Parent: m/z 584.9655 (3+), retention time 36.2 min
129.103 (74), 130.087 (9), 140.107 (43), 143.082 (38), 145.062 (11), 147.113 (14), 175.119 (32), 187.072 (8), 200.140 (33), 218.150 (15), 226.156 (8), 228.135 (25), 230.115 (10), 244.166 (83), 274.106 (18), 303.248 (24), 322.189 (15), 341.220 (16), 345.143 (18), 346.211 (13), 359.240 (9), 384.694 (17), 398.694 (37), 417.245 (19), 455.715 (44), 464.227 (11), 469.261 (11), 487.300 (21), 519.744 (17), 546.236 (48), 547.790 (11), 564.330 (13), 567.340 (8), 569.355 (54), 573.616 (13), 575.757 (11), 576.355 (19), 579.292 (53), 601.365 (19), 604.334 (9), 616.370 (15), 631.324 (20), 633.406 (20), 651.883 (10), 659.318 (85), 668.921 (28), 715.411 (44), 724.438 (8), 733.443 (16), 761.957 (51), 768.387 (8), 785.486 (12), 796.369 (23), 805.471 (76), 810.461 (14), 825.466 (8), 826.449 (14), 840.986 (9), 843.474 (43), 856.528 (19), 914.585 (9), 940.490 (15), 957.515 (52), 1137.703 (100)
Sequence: RMEELHNQEVQK[Propionyl]R (90%)
Cleavages seen: 8 of 12 | Precursor neutral mass: 1751.875 Da | Residues whose order the peaks leave open: R1-E4, E9-V10
Peaks accounted for: y1 175.12; y2 359.24; b6(2+) 398.69; b7(2+) 455.72; y3 487.30; b8(2+) 519.74; b4 546.24; y8(2+) 547.79; b9-NH3(2+) 575.76; precursor-NH3(3+) 579.29; y9(2+) 604.33; a5 631.32; b5 659.32; y5 715.41; y6-H2O 825.47; y6-NH3 826.45; y6 843.47; y7-NH3 940.49; y7 957.52

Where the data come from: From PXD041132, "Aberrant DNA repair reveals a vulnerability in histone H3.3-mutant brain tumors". Species: Homo sapiens. Peptides were generated by digestion with trypsin. Instrument: Q Exactive HF; fragmentation: HCD.